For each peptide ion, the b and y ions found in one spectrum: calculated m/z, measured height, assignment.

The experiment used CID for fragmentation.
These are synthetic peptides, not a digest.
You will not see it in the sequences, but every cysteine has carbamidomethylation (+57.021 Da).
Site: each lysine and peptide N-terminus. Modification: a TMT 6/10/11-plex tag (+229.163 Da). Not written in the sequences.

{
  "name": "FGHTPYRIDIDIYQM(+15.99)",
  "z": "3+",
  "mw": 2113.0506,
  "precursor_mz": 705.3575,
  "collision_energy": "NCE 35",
  "mz": [294.112,336.687,457.175,544.796,570.259,571.319,591.795,601.338,658.851,672.367,673.326,685.286,715.393,721.853,772.377,772.907,798.370,829.449,910.980,913.397,975.010],
  "height": [5,2,10,2,2,6,1,4,13,7,12,44,9,2,1,32,2,95,88,2,100],
  "ion": ["y2+","b4++","y3+","b7++","y4+","b3+","y9++","b8++","b9++","b4+","y10++","y5+","b10++","y11++","y12++","b11++","y6+","b12++","b13++","y7+","b14++"]
}

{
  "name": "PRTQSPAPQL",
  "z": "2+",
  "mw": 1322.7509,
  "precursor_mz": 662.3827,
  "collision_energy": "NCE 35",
  "mz": [260.160,357.213,400.235,428.250,448.761,483.324,484.280,525.303,532.806,584.372,596.835,612.335,712.430,799.462,896.515,967.552],
  "height": [2,47,3,3,4,3,27,9,13,4,63,7,9,19,2,100],
  "ion": ["y2+","y3+","b5++","y4+","b6++","b2+","b7++","y5+","b8++","b3+","b9++","y6+","b4+","b5+","b6+","b7+"]
}

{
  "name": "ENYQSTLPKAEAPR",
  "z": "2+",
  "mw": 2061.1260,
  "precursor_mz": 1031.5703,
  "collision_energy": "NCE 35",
  "mz": [343.209,359.213,472.251,473.256,499.303,543.289,606.369,636.319,649.885,713.914,760.430,764.378,795.446,851.410,852.468,860.470,895.988,900.546,944.514,952.457,997.599,1065.541,1110.683,1211.731,1298.763,1426.822,1519.852,1589.885,1590.889,1703.928,1719.932,1790.969,1888.022],
  "height": [12,9,4,12,1,9,1,14,2,2,5,30,8,19,41,9,18,4,13,47,100,33,22,14,36,16,8,12,12,16,30,10,6],
  "ion": ["y3+","b1+","y4+","b2+","y7++","y5+","y9++","b3+","y10++","y11++","b9++","b4+","y12++","b5+","y13++","b11++","b12++","y6+","b13++","b6+","y7+","b7+","y8+","y9+","y10+","y11+","b9+","y12+","b10+","y13+","b11+","b12+","b13+"]
}

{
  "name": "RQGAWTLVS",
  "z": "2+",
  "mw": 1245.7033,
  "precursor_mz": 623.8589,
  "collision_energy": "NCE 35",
  "mz": [386.271,414.738,465.261,514.330,521.803,571.351,605.329,642.388,828.468,929.515,1042.599],
  "height": [2,2,12,2,100,62,2,3,2,3,6],
  "ion": ["b1+","b5++","b6++","b2+","b7++","b3+","y5+","b4+","b5+","b6+","b7+"]
}